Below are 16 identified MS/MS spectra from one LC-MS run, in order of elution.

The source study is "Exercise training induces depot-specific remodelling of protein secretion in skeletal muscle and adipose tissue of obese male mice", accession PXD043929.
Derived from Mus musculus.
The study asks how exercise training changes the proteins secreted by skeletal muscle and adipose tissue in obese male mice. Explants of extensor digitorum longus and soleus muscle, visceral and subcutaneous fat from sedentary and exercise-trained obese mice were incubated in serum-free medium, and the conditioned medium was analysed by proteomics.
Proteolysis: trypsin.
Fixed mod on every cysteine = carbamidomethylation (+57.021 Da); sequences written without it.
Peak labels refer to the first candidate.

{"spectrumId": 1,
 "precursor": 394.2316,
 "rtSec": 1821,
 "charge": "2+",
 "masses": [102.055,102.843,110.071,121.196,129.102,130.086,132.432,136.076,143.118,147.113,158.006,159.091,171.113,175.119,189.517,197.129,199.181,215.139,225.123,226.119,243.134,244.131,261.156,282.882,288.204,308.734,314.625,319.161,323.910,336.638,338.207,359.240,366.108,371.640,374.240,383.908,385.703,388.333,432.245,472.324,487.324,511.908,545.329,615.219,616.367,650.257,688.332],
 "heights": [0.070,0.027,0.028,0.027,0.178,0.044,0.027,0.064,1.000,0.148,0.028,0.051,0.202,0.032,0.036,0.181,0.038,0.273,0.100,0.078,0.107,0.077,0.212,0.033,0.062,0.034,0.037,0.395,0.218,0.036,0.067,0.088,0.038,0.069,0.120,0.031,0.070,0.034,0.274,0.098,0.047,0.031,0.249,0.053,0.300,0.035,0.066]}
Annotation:
147.113,y1 +K
319.161,y3 +GD
432.245,y4 +I
545.329,y5 +L
243.134,b2 +EL
129.102,y1-18
130.086,y1-17
244.131,y2-18
225.123,b2-18
338.207,b3-18
102.055,a1
215.139,a2
First choice: ELLIGDK (probable, 90%)
Bonds covered: 4 of 6; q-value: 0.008; Stretches of unproven order: E1-L2, G5-D6

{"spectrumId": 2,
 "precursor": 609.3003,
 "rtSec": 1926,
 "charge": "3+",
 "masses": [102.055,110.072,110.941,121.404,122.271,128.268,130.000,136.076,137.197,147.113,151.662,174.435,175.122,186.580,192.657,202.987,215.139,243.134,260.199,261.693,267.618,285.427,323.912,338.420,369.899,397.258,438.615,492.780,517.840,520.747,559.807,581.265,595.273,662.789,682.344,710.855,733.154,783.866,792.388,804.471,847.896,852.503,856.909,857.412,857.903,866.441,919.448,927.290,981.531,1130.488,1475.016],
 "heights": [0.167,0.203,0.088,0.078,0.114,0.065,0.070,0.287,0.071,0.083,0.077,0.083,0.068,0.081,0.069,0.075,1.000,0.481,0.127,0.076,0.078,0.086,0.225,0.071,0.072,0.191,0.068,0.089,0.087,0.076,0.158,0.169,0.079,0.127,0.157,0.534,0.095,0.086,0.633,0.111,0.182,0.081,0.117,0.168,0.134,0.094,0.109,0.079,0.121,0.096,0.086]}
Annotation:
147.113,y1 +K
260.199,y2 +I
397.258,y3 +H
852.503,y7
981.531,y8 +E
559.807,y9(2+) +H
682.344,y12(2+) +GMG
710.855,y13(2+) +G
792.388,y14(2+) +Y
856.909,y15(2+) +E
243.134,b2 +LE
783.866,b14(2+)
847.896,y15-18(2+)
215.139,a2
102.055,imm(E)
110.072,imm(H)
136.076,imm(Y)
857.412,y15(2+)+i
First choice: LEYGGMGHEVQVEHIK (confident, 99%)
Bonds covered: 10 of 15; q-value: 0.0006; Stretches of unproven order: G5-G7, V10-E13

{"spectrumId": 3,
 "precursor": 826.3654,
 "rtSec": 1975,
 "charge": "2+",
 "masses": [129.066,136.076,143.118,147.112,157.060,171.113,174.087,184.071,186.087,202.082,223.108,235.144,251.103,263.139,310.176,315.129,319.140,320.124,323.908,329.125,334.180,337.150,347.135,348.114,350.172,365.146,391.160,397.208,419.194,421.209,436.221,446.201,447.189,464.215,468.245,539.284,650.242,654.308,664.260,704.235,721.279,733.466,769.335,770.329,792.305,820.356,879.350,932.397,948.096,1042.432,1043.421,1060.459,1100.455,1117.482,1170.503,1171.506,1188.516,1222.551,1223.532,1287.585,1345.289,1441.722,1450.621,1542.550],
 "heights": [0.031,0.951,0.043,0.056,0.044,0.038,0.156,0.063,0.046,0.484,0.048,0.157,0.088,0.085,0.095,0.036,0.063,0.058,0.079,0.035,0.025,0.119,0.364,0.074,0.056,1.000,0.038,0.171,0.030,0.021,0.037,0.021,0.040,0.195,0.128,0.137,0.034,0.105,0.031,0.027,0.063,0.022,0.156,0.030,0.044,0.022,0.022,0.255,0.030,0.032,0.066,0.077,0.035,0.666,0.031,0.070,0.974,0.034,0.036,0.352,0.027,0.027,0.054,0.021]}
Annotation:
147.112,y1 +K
310.176,y2 +Y
397.208,y3 +S
468.245,y4 +A
539.284,y5 +A
654.308,y6 +D
769.335,y7 +D
932.397,y8 +Y
1060.459,y9 +Q
1117.482,y10 +G
1188.516,y11 +A
1287.585,y12 +V
202.082,b2 +NS
365.146,b3 +Y
464.215,b4 +V
1100.455,y10-17
1170.503,y11-18
184.071,b2-18
347.135,b3-18
446.201,b4-18
447.189,b4-17
174.087,a2
337.150,a3
436.221,a4
129.066,int. AG
143.118,int. VA-28
171.113,int. VA
186.087,int. GQ
223.108,int. SY-28
235.144,int. YV-28
251.103,int. SY
263.139,int. YV
350.172,int. SYV
421.209,int. SYVA
136.076,imm(Y)
First choice: NSYVAGQYDDAASYK (confident, 99%)
Bonds covered: 13 of 14; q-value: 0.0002; Stretches of unproven order: N1-S2

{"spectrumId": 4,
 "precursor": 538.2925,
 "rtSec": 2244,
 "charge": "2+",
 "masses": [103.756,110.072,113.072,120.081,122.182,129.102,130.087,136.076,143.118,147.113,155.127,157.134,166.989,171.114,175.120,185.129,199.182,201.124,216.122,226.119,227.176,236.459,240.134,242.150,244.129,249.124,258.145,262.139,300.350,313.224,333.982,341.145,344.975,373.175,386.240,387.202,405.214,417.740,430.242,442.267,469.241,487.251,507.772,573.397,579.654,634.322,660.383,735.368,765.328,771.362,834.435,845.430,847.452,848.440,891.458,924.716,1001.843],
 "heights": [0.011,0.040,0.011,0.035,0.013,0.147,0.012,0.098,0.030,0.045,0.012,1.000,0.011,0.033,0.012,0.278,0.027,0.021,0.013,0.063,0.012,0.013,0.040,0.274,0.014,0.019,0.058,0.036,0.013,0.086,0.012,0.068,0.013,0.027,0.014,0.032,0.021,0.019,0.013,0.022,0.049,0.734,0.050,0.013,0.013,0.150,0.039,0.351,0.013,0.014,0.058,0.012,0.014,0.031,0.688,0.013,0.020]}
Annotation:
147.113,y1 +K
262.139,y2 +D
487.251,y4 +PQ
634.322,y5 +F
735.368,y6 +T
834.435,y7 +V
891.458,y8 +G
185.129,b2 +AI
242.150,b3 +G
442.267,b5 +VT
129.102,y1-18
130.087,y1-17
244.129,y2-18
373.175,y3-17
469.241,y4-18
157.134,a2
143.118,int. IG-28
171.114,int. IG
201.124,int. VT
226.119,int. PQ
240.134,int. GVT-18
249.124,int. TF
258.145,int. GVT
341.145,int. PQD
405.214,int. GVTF
120.081,imm(F)
First choice: AIGVTFPQDK (confident, 99%)
Bonds covered: 7 of 9; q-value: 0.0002; Stretches of unproven order: A1-I2, P7-Q8

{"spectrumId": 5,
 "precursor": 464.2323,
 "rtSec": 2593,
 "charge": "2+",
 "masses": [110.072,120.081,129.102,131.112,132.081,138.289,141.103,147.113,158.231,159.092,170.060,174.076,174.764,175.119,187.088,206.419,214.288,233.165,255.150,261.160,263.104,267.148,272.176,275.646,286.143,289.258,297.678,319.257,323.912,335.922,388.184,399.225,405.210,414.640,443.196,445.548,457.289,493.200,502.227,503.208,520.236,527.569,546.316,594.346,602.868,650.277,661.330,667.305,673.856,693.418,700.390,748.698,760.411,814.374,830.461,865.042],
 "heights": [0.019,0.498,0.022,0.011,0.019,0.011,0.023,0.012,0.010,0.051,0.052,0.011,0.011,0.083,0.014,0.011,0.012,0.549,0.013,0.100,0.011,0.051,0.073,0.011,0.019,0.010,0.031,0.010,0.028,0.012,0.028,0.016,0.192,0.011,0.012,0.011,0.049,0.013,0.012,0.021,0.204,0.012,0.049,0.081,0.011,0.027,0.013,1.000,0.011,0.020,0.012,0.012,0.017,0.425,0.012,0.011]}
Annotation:
175.119,y1 +R
405.210,y3 +TE
520.236,y4 +D
667.305,y5 +F
814.374,y6 +F
261.160,b2 +LF
388.184,y3-17
502.227,y4-18
503.208,y4-17
650.277,y5-17
233.165,a2
263.104,int. FD
120.081,imm(F)
First choice: LFFDTER (confident, 99%)
Bonds covered: 5 of 6; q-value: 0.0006; Stretches of unproven order: T5-E6

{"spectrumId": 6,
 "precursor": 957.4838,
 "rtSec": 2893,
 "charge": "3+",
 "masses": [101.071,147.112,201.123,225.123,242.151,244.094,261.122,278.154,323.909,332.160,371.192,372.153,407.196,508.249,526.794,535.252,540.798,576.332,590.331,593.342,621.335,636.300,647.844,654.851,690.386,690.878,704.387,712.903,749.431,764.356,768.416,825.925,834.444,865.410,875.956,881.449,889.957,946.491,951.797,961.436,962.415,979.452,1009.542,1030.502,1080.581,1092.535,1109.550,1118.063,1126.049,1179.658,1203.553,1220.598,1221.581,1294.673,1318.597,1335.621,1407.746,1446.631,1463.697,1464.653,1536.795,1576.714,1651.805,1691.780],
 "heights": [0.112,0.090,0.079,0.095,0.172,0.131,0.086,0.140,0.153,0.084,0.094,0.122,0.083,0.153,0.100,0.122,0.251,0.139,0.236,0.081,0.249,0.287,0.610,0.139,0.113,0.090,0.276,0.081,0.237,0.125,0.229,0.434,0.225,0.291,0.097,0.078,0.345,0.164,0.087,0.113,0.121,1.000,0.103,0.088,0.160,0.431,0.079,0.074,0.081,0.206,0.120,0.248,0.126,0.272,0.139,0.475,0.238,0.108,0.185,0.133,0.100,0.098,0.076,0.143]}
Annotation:
147.112,y1 +K
278.154,y2 +M
407.196,y3 +E
535.252,y4 +Q
636.300,y5 +T
764.356,y6 +Q
865.410,y7 +T
979.452,y8 +N
1092.535,y9 +I
1220.598,y10 +Q
1335.621,y11 +D
1463.697,y12 +Q
1691.780,y14 +DL
242.151,b2 +LQ
371.192,b3 +E
508.249,b4 +H
621.335,b5 +L
749.431,b6 +K
1009.542,b8 +PY
1080.581,b9 +A
540.798,b9(2+)
1179.658,b10 +V
590.331,b10(2+)
1294.673,b11 +D
647.844,b11(2+)
1407.746,b12 +L
704.387,b12(2+)
768.416,b13(2+) +Q
825.925,b14(2+) +D
889.957,b15(2+) +Q
946.491,b16(2+) +I
1118.063,b19(2+) +NTQ
261.122,y2-17
961.436,y8-18
962.415,y8-17
1203.553,y10-17
1318.597,y11-17
1446.631,y12-17
225.123,b2-17
881.449,b15-17(2+)
1109.550,b19-17(2+)
593.342,a5
951.797,p-17(3+)
244.094,int. QD
332.160,int. PYA
372.153,int. QDQ
101.071,imm(Q)
First choice: LQEHLKPYAVDLQDQINTQTQEMK (confident, 99%)
Bonds covered: 21 of 23; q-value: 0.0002; Stretches of unproven order: L1-Q2, P7-Y8

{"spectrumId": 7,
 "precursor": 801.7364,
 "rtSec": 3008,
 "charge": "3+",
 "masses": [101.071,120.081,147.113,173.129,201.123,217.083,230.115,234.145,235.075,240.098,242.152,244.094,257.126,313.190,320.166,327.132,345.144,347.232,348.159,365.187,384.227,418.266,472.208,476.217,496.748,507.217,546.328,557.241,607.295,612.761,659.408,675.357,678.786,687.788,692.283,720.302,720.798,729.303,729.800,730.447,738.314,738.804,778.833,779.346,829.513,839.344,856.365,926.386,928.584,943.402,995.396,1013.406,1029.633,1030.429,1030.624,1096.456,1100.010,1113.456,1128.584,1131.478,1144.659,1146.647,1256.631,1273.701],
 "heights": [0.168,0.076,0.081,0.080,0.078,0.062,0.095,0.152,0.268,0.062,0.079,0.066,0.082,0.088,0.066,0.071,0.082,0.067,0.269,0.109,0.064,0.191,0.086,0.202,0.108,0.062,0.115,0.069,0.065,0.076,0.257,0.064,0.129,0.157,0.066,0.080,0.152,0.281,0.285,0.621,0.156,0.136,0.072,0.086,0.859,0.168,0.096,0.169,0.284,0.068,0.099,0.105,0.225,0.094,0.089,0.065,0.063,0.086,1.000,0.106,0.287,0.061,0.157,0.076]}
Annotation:
147.113,y1 +K
234.145,y2 +S
347.232,y3 +L
418.266,y4 +A
546.328,y5 +Q
659.408,y6 +L
730.447,y7 +A
829.513,y8 +V
928.584,y9 +V
1029.633,y10 +T
1144.659,y11 +D
257.126,b2 +QQ
856.365,b8
943.402,b9 +S
472.208,b9(2+)
1030.429,b10 +S
1131.478,b11 +T
687.788,b13(2+) +QD
738.314,b14(2+) +T
201.123,y4-17(2+)
240.098,b2-17
692.283,b7-17
839.344,b8-17
926.386,b9-17
1013.406,b10-17
1113.456,b11-18
557.241,b11-18(2+)
678.786,b13-18(2+)
729.303,b14-18(2+)
729.800,b14-17(2+)
778.833,b15-18(2+)
779.346,b15-17(2+)
101.071,a1
217.083,int. DT
230.115,int. TQ
242.152,int. LQ
244.094,int. QD
313.190,int. ALQ
327.132,int. TQD-18
345.144,int. TQD
384.227,int. ALQA
120.081,imm(F)
First choice: QQNSHGGFSSTQDTVVALQALSK (confident, 99%)
Bonds covered: 16 of 22; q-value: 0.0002; Stretches of unproven order: N3-F8

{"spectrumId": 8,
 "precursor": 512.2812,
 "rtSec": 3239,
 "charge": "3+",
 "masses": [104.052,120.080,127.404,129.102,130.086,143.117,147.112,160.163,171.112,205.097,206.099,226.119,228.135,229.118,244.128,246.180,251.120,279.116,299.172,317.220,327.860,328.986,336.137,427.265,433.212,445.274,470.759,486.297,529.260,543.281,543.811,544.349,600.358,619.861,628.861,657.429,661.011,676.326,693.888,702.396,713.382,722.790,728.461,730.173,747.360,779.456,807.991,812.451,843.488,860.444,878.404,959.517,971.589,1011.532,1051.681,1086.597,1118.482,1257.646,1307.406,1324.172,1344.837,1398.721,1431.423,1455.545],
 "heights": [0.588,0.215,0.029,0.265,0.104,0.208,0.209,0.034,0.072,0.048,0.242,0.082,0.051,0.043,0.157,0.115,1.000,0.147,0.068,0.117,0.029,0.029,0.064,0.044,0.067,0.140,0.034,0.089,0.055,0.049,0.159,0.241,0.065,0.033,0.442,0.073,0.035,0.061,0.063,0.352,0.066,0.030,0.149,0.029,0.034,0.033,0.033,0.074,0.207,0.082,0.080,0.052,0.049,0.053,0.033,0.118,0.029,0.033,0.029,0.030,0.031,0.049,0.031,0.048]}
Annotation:
147.112,y1 +K
246.180,y2 +V
317.220,y3 +A
445.274,y4 +Q
544.349,y5 +V
657.429,y6 +I
728.461,y7 +A
843.488,y8 +D
971.589,y9 +K
486.297,y9(2+)
1086.597,y10 +D
543.811,y10(2+)
600.358,y11(2+) +I
628.861,y12(2+) +G
702.396,y13(2+) +F
279.116,b2 +MF
336.137,b3 +G
878.404,b8
129.102,y1-18
130.086,y1-17
427.265,y4-18
619.861,y12-18(2+)
693.888,y13-17(2+)
251.120,a2
143.117,int. GI-28
171.112,int. GI
205.097,int. FG
228.135,int. VQ
229.118,int. ID
244.128,int. DK
299.172,int. VQA
104.052,imm(M)
120.080,imm(F)
First choice: MFGIDKDAIVQAVK (confident, 99%)
Bonds covered: 13 of 13; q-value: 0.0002; Stretches of unproven order: none

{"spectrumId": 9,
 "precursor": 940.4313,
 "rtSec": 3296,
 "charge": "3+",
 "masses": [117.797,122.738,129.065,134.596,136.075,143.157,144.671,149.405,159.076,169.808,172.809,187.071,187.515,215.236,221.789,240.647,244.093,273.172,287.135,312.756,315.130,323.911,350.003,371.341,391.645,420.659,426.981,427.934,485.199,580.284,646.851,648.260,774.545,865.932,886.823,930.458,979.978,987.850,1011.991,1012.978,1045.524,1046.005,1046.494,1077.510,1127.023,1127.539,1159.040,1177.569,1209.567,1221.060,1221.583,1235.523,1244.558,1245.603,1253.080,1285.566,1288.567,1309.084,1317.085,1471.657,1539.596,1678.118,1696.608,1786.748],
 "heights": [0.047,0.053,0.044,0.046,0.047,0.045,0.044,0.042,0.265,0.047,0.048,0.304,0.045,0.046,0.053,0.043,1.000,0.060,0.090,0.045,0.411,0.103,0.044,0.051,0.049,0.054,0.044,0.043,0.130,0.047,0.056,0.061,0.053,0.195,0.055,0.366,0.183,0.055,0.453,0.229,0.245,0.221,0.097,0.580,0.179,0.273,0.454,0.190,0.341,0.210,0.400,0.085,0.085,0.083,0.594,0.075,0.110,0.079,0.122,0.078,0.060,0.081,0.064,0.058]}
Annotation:
865.932,y14(2+)
930.458,y15(2+) +E
1011.991,y16(2+) +Y
1077.510,y17(2+) +M
1159.040,y18(2+) +Y
1209.567,y19(2+) +T
1253.080,y20(2+) +S
187.071,b2 +DA
244.093,b3 +G
315.130,b4 +A
1288.567,b22(2+)
1177.569,y19-64(2+)
1244.558,y20-17(2+)
485.199,b6-18
648.260,b7-18
159.076,a2
287.135,a4
129.065,int. AG
136.075,imm(Y)
First choice: DAGASTYMYEFEYRPSFVSAM(+15.99)RPK (probable, 90%)
Bonds covered: 10 of 23; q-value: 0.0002; Stretches of unproven order: D1-A2, F11-R22, P23-K24

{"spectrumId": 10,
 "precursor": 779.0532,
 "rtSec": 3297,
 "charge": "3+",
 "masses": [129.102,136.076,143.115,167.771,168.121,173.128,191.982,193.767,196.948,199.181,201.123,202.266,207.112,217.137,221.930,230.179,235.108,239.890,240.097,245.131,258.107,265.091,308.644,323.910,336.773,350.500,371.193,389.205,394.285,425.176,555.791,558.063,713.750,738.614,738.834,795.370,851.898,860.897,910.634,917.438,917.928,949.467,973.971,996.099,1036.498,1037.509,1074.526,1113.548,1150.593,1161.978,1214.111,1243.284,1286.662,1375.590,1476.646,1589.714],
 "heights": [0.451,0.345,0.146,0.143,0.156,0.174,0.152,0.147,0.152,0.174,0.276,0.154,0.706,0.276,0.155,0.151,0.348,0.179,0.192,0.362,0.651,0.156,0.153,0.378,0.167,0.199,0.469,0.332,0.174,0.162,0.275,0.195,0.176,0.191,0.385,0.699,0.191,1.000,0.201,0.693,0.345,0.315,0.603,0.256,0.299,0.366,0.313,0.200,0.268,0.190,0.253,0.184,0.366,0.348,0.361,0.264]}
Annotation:
1375.590,y13
1476.646,y14 +T
738.834,y14(2+)
1589.714,y15 +L
795.370,y15(2+)
860.897,y16(2+) +M
917.438,y17(2+) +I
973.971,y18(2+) +I
389.205,b4
129.102,y1-18
851.898,y16-18(2+)
258.107,b3-18
371.193,b4-18
First choice: STSIIIMLTDGDANTGESRPEK (probable, 90%)
Bonds covered: 6 of 21; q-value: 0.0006; Stretches of unproven order: S1-I4, D10-K22

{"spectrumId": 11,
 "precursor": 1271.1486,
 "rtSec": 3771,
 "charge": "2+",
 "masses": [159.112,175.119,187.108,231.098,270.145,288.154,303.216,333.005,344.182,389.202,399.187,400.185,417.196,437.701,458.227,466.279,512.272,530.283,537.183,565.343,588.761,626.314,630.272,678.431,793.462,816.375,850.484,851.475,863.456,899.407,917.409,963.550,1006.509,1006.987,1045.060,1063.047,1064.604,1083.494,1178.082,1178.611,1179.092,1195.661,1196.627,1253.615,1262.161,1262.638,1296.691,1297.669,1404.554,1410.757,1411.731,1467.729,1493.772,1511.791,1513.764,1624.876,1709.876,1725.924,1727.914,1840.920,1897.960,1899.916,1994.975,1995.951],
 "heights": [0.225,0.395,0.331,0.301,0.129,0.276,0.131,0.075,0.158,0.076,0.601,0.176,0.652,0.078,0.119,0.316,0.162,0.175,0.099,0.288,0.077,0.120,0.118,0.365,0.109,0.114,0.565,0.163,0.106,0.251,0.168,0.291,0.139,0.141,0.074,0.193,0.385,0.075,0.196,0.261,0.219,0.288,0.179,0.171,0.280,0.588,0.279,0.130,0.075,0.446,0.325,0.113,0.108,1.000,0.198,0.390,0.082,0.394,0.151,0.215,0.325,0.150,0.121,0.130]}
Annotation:
175.119,y1 +R
303.216,y2 +K
466.279,y3 +Y
565.343,y4 +V
678.431,y5 +I
793.462,y6 +D
850.484,y7 +G
963.550,y8 +L
1064.604,y9 +T
1195.661,y10 +M
1296.691,y11 +T
1410.757,y12 +N
1511.791,y13 +T
1624.876,y14 +I
1725.924,y15 +T
863.456,y15(2+)
1840.920,y16 +D
1897.960,y17 +G
1006.509,y18(2+) +N
1063.047,y19(2+) +L
1178.082,y21(2+) +TE
187.108,b2 +SV
288.154,b3 +T
417.196,b4 +E
530.283,b5 +L
816.375,b8 +NGD
917.409,b9 +T
1178.611,y10-17
1493.772,y13-18
1994.975,y18-17
270.145,b3-18
399.187,b4-18
512.272,b5-18
626.314,b6-18
899.407,b9-18
159.112,a2
389.202,a4
1262.161,p-18(2+)
1262.638,p-17(2+)
231.098,int. TE
344.182,int. TEL
400.185,int. LNGD
458.227,int. TELN
First choice: SVTELNGDTITNTMTLGDIVYKR (confident, 99%)
Bonds covered: 21 of 22; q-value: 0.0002; Stretches of unproven order: S1-V2

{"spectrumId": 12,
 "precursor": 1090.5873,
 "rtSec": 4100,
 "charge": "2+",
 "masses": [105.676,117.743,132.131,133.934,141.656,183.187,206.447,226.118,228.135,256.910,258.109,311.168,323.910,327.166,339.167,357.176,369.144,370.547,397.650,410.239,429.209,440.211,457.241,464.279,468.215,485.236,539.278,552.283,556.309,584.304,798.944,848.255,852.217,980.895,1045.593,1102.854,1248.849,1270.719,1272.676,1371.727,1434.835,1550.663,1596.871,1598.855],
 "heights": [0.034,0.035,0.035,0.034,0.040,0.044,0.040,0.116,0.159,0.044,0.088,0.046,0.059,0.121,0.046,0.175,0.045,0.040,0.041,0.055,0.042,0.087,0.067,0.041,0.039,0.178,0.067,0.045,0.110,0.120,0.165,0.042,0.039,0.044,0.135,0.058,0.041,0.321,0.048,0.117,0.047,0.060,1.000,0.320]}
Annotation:
1045.593,y9
1270.719,y11 +PQ
1596.871,y14 +PQT
798.944,y14(2+)
228.135,b2 +VQ
357.176,b3 +E
485.236,b5 +AG
584.304,b6 +V
339.167,b3-18
468.215,b5-17
457.241,a5
556.309,a6
226.118,int. PQ
258.109,int. QE
327.166,int. PQT
First choice: VQEAGVPQTPQPLTDAFLLR (probable, 90%)
Bonds covered: 6 of 19; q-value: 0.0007; Stretches of unproven order: V1-Q2, A4-G5, P7-T9, P10-Q11, P12-R20

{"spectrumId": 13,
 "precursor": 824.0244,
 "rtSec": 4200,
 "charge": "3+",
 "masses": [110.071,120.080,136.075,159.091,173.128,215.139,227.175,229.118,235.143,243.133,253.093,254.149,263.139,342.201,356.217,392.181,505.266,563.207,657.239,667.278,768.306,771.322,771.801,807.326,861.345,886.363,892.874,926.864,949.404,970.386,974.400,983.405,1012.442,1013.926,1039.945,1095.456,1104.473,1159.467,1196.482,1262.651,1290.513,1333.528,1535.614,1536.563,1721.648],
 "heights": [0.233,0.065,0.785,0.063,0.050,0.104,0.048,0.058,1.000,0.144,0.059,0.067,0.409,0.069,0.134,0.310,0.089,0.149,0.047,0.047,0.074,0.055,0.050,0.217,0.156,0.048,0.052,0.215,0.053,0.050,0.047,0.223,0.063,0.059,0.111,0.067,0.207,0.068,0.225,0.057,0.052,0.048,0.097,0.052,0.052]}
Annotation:
563.207,y4
807.326,y6 +PF
970.386,y7 +Y
1196.482,y9 +PE
1333.528,y10 +H
667.278,y10(2+)
1535.614,y12 +SD
768.306,y12(2+)
861.345,y13(2+) +W
926.864,y14(2+) +M
983.405,y15(2+) +L
1039.945,y16(2+) +L
1104.473,y17(2+) +E
263.139,b2 +YV
392.181,b3 +E
505.266,b4 +L
974.400,y15-18(2+)
1095.456,y17-18(2+)
235.143,a2
215.139,int. EL-28
227.175,int. LL
229.118,int. VE
243.133,int. EL
253.093,int. DH
342.201,int. VEL
356.217,int. ELL
110.071,imm(H)
120.080,imm(F)
136.075,imm(Y)
159.091,imm(W)
First choice: YVELLMWSDHPEYPFHDEY (confident, 99%)
Bonds covered: 11 of 18; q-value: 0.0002; Stretches of unproven order: Y1-V2, S8-D9, P11-E12, P14-F15, H16-Y19

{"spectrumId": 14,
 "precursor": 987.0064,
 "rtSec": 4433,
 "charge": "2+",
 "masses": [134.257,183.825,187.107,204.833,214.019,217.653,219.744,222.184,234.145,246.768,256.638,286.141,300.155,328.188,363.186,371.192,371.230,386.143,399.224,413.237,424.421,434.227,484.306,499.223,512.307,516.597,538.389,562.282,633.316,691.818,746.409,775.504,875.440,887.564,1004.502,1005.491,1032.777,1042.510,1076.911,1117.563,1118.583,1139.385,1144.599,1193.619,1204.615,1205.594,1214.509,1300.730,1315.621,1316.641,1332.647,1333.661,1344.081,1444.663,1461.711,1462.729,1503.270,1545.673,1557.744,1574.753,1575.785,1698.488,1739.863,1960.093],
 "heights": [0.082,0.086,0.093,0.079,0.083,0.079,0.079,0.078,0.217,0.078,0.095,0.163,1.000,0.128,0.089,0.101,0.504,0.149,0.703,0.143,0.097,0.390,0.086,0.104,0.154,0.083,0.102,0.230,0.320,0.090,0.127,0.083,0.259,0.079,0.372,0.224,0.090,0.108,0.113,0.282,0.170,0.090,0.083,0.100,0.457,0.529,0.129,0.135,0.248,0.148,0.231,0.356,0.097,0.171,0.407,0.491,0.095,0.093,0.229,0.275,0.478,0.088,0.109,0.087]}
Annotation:
234.145,y2 +SK
363.186,y3 +E
434.227,y4 +A
562.282,y5 +Q
633.316,y6 +A
746.409,y7 +L
875.440,y8 +E
1004.502,y9 +E
1117.563,y10 +L
1204.615,y11 +S
1332.647,y12 +Q
1461.711,y13 +E
300.155,b3 +LAD
399.224,b4 +V
512.307,b5 +L
1739.863,b16
1315.621,y12-17
1444.663,y13-17
1557.744,y14-17
371.230,a4
286.141,int. ADV
328.188,int. DVL
371.192,int. LEQ
1333.661,y12+i
First choice: LADVLEQSLEELAQAESK (confident, 99%)
Bonds covered: 14 of 17; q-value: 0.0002; Stretches of unproven order: L1-D3, S17-K18

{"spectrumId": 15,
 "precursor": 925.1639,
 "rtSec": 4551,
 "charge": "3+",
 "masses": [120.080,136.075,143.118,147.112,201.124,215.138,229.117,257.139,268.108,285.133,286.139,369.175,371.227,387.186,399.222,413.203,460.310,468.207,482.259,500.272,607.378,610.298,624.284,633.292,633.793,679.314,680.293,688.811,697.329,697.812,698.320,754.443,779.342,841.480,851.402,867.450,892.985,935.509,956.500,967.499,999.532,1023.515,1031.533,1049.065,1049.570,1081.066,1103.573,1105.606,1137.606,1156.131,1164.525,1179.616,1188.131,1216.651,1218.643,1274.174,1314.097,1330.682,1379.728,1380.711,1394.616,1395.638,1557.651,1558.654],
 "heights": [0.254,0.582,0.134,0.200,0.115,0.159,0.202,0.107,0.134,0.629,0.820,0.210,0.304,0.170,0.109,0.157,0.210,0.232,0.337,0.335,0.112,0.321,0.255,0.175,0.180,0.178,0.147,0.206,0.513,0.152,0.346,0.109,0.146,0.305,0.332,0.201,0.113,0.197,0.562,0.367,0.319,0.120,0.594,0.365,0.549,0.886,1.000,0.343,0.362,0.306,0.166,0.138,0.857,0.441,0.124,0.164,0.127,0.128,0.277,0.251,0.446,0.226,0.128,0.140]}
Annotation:
867.450,y14(2+)
967.499,y16(2+) +SL
1031.533,y17(2+) +Q
1081.066,y18(2+) +V
1137.606,y19(2+) +I
1188.131,y20(2+) +T
229.117,b2 +ID
286.139,b3 +G
399.222,b4 +I
500.272,b5 +T
935.509,y16-64(2+)
999.532,y17-64(2+)
1049.065,y18-64(2+)
1105.606,y19-64(2+)
1156.131,y20-64(2+)
1179.616,y20-17(2+)
482.259,b5-18
201.124,a2
371.227,a4
387.186,int. DGIT
136.075,imm(Y)
1049.570,y18-64(2+)+i
First choice: IDGITIVQSLAIM(+15.99)EYLEETRPIPR (probable, 90%)
Bonds covered: 8 of 23; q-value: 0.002; Stretches of unproven order: I1-D2, S9-L10, A11-R24

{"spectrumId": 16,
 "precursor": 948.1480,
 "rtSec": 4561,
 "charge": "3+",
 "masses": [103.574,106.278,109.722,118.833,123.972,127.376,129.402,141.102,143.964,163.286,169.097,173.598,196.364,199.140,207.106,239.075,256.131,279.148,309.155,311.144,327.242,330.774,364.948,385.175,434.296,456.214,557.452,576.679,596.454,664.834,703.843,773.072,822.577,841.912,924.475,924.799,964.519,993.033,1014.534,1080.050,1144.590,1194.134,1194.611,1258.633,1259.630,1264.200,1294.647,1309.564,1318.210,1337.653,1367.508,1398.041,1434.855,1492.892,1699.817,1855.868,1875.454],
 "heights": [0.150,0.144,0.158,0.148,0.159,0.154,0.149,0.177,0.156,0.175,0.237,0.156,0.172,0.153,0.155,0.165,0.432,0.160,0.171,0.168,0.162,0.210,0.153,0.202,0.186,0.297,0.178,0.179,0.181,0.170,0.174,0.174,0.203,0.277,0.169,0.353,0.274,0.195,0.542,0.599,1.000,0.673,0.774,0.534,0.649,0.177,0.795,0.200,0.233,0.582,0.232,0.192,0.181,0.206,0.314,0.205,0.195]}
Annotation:
1014.534,y18(2+)
1080.050,y19(2+) +M
1144.590,y20(2+) +E
1194.134,y21(2+) +V
1258.633,y22(2+) +E
1337.653,y24(2+) +SA
924.475,y25(3+) +P
169.097,b2 +AP
256.131,b3 +S
456.214,b5 +AE
309.155,b4-18
141.102,a2
385.175,int. PSAE
First choice: APSAEVEMTAYVLLAYLTSESSRPTR (probable, 90%)
Bonds covered: 8 of 25; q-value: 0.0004; Stretches of unproven order: T9-R26